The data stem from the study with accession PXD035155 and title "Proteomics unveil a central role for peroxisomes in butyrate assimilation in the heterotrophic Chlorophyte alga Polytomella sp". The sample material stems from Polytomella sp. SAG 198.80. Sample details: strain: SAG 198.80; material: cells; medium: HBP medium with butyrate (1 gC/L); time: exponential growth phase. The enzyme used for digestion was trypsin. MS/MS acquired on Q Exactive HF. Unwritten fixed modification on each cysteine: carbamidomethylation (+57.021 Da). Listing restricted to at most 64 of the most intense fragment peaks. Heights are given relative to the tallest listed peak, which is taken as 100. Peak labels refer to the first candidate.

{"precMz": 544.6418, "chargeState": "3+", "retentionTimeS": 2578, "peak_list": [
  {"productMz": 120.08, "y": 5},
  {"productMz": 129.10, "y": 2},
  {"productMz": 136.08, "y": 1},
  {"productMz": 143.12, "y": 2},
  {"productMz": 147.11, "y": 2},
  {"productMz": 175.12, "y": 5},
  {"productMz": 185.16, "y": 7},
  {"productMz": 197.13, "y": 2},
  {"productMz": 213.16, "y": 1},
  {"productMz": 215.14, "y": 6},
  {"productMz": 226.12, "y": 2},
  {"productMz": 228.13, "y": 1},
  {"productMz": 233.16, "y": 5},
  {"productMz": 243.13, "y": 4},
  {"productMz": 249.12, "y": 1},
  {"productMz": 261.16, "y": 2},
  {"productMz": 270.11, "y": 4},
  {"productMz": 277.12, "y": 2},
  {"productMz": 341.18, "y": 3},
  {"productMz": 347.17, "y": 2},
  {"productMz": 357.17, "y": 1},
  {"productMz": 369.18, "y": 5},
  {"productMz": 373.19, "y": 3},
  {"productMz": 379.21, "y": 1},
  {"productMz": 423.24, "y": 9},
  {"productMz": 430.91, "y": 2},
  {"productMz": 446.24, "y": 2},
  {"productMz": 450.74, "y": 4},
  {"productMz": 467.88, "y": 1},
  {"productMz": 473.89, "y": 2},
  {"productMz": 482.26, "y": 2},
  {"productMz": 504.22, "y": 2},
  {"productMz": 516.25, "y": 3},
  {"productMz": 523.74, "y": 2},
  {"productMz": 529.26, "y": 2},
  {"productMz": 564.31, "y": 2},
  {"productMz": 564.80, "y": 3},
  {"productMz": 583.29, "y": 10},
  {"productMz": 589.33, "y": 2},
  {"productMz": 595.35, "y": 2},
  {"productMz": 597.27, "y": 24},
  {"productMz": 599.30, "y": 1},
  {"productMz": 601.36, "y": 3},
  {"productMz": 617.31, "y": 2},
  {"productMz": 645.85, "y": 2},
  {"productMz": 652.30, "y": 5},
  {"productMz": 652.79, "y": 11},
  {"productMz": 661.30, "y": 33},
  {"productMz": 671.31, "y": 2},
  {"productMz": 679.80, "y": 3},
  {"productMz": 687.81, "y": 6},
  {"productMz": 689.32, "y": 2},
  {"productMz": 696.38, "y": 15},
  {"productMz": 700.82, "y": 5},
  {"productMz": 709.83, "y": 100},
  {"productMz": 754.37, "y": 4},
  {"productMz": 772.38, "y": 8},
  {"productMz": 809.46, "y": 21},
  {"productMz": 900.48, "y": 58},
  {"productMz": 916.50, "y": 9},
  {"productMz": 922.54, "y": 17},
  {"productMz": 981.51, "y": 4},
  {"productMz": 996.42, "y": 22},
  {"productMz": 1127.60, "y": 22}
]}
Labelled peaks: 175.12: y1 +R, 347.17: y3 +GD, 446.24: y4 +V, 583.29: y5 +H, 696.38: y6 +L, 809.46: y7 +L, 922.54: y8 +I, 645.85: y12²⁺, 430.91: y12³⁺, 243.13: b2 +EL, 215.14: a2
Top candidate: ELVPGDVILLHVGDR
Confidence: 99%
Modified residues: none | Theoretical neutral mass: 1630.9043 Da | Share of listed intensity explained: 17% | Cleavages seen: 9 of 14 | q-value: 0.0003 | Observed mass: 1630.904 Da | Residues whose order the peaks leave open: E1-L2, P4-V7, G13-D14